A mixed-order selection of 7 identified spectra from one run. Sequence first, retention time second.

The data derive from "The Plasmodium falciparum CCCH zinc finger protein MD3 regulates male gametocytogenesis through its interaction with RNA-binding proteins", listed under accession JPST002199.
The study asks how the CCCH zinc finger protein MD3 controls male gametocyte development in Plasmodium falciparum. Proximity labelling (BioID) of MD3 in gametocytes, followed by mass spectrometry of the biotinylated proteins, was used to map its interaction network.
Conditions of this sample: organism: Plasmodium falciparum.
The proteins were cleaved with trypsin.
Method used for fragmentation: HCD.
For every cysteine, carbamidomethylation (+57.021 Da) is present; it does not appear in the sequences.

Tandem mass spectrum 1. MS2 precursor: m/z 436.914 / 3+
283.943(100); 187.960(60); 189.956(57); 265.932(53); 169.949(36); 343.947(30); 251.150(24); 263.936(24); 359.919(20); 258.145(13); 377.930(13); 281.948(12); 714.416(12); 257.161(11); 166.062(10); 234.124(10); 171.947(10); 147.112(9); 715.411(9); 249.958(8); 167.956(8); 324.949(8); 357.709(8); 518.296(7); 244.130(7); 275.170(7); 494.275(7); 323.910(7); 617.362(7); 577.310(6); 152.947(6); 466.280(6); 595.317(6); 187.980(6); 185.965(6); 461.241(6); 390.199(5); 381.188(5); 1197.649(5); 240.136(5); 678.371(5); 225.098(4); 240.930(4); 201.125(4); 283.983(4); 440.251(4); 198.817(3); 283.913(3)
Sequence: LHSGVTPVKDQK - 0.99
Peak annotations: 251.150 = b2, 258.145 = y2-NH3, 714.416 = y6, 257.161 = y2-H2O, 147.112 = y1, 357.709 = y6++, 518.296 = y4, 275.170 = y2, 494.275 = b5, 617.362 = y5, 577.310 = b6-H2O, 466.280 = a5, 595.317 = b6, 390.199 = y3
RT: 13.7 min

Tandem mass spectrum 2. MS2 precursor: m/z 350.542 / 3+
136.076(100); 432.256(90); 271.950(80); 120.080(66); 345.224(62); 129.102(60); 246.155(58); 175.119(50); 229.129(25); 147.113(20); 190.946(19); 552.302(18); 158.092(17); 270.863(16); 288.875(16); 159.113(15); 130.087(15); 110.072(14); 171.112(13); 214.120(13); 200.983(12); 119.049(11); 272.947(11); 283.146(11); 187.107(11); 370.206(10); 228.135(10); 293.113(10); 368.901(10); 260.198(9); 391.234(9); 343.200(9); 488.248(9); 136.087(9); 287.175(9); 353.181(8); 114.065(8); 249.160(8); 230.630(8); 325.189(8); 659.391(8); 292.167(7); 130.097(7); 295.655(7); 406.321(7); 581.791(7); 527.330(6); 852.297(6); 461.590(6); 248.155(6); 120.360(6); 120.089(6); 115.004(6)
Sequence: YKVNLSVAR - 0.98
Peak annotations: 136.076 = immonium Y, 432.256 = y4, 345.224 = y3, 246.155 = y2, 175.119 = y1, 229.129 = y2-NH3, 158.092 = y1-NH3, 159.113 = int SV-CO, 171.112 = int VA, 214.120 = int VN, 187.107 = int SV, 228.135 = int NL, 391.234 = b3, 488.248 = b4-NH3, 292.167 = b2, 527.330 = y5-H2O
RT: 23.3 min

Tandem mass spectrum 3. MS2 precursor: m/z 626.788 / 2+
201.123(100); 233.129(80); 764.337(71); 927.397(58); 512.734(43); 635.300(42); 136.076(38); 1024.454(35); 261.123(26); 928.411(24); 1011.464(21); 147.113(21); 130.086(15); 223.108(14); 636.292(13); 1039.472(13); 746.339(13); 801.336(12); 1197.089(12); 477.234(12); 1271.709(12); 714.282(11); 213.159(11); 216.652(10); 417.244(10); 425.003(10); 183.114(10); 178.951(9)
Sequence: DIPYEGTSNEK - 0.99
Peak annotations: 201.123 = a2, 233.129 = int PY-CO, 764.337 = y7, 927.397 = y8, 512.734 = y9++, 635.300 = y6, 136.076 = immonium Y, 1024.454 = y9, 261.123 = int PY, 147.113 = y1, 130.086 = y1-NH3, 746.339 = y7-H2O, 477.234 = y4
RT: 19.9 min

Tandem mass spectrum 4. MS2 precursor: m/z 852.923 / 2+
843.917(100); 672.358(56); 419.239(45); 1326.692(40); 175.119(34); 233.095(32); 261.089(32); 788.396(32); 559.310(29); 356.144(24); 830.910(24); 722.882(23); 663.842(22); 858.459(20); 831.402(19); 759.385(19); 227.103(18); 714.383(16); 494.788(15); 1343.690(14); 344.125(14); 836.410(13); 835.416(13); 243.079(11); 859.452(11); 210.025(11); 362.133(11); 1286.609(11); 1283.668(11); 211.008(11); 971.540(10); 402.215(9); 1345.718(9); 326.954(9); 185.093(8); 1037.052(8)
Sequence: EMTPEEIVNSRPFR - 0.99
Peak annotations: 843.917 = precursor-H2O++, 672.358 = y11++, 419.239 = y3, 1326.692 = y11-NH3, 175.119 = y1, 233.095 = a2, 261.089 = b2, 788.396 = y13++, 559.310 = y9++, 356.144 = int PEE, 722.882 = y12++, 663.842 = y11-NH3++, 858.459 = y7-NH3, 759.385 = y6-NH3, 227.103 = int PE, 494.788 = y8++, 1343.690 = y11, 344.125 = b3-H2O, 243.079 = b2-H2O, 362.133 = b3, 1286.609 = b11, 971.540 = y8-NH3, 402.215 = y3-NH3
RT: 32.4 min

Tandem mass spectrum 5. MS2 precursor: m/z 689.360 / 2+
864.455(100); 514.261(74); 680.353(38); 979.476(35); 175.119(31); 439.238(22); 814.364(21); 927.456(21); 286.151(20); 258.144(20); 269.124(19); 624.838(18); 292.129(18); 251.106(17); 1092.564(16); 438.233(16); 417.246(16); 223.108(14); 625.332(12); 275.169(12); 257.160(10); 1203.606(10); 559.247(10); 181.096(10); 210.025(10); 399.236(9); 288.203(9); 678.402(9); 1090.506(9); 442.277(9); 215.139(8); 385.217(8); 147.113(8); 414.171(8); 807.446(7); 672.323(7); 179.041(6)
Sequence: ERLDGENIYIR - 0.99
Peak annotations: 864.455 = y7, 514.261 = b4, 680.353 = precursor-H2O++, 979.476 = y8, 175.119 = y1, 814.364 = b7, 927.456 = b8, 286.151 = b2, 269.124 = b2-NH3, 624.838 = y10++, 1092.564 = y9, 1203.606 = b10, 399.236 = b3, 288.203 = y2, 678.402 = y5, 1090.506 = b9, 385.217 = int RLD, 807.446 = y6
RT: 25.2 min

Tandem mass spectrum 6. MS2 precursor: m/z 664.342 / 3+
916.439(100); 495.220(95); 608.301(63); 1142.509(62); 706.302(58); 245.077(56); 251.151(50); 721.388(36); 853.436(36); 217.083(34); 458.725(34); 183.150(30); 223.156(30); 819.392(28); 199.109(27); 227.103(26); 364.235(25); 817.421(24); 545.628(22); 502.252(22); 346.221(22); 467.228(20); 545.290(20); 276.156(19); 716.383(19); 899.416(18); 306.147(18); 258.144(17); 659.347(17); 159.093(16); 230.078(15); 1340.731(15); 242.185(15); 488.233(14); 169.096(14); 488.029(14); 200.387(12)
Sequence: DEIHIIKPEPINTDNDK - 0.99
Peak annotations: 916.439 = y8, 495.220 = b4, 608.301 = b5, 706.302 = y6, 245.077 = b2, 251.151 = int IH, 721.388 = b6, 217.083 = a2, 458.725 = y8++, 223.156 = int IH-CO, 819.392 = y7, 199.109 = int PE-CO, 227.103 = int PE, 364.235 = int IHI, 817.421 = y14++, 545.628 = y14+++ isotope, 467.228 = a4, 545.290 = y14+++, 899.416 = y8-NH3, 230.078 = int DN, 242.185 = int IK
RT: 26.9 min

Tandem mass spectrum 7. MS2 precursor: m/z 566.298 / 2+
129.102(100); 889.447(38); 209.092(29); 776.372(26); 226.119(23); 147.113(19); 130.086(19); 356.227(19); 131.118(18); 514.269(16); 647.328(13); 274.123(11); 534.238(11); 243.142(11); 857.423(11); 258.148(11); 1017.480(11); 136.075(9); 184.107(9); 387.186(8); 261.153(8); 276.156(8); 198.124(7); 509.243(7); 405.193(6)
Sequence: NKIEIEEEK - 0.99
Peak annotations: 129.102 = y1-H2O, 889.447 = y7, 776.372 = y6, 226.119 = b2-NH3, 147.113 = y1, 130.086 = y1-NH3, 356.227 = b3, 647.328 = y5, 534.238 = y4, 243.142 = b2, 258.148 = y2-H2O, 387.186 = y3-H2O, 276.156 = y2, 405.193 = y3
RT: 17.3 min